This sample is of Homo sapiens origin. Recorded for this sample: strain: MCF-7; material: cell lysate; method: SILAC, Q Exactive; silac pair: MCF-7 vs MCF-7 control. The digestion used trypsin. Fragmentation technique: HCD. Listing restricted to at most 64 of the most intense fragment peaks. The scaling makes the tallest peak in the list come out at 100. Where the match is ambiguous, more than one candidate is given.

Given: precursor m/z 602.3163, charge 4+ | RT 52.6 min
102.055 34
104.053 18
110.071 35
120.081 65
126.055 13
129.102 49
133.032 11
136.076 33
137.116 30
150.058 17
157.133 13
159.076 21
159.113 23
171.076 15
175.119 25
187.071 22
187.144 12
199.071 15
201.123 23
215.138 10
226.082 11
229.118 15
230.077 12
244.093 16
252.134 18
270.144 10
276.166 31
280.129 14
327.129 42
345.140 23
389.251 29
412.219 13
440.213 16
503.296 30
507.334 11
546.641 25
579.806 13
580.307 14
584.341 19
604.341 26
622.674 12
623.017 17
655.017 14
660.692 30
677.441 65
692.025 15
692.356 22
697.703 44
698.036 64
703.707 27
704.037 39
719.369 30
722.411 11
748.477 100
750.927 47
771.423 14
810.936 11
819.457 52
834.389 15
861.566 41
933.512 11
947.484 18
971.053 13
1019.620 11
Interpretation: (-17.03)-QSVENDIHGLRKVIDDTNITR
Probability correct: 99%
Alternative assignments: none
Theoretical neutral mass: 2405.2299 Da
Precursor mass error: +2.6 ppm
Intensity explained: 38%
Bonds covered: 16 of 20
Taxon: Homo sapiens
Interpreted peaks: 819.46 [y(14)^2], 750.93 [y(13)^2], 704.04 [y(18)^3 isotope], 110.07 [imm(H)], 102.06 [imm(E)], 276.17 [y(2)], 719.37 [y(6)], 503.30 [y(4)], 660.69 [y(17)^3], 389.25 [y(3)], 703.71 [y(18)^3], 604.34 [y(5)], 175.12 [y(1)], 546.64 [y(14)^3], 584.34 [y(15)^3], 947.48 [y(8)], 834.39 [y(7)], 199.07 [b(2)], 171.08 [a(2)], 280.13 [b(3)-H2O], 622.67 [y(16)^3], 933.51 [y(16)^2], 722.41 [y(12)^2], 810.94 [y(14)-NH3^2], 270.14 [a(3)]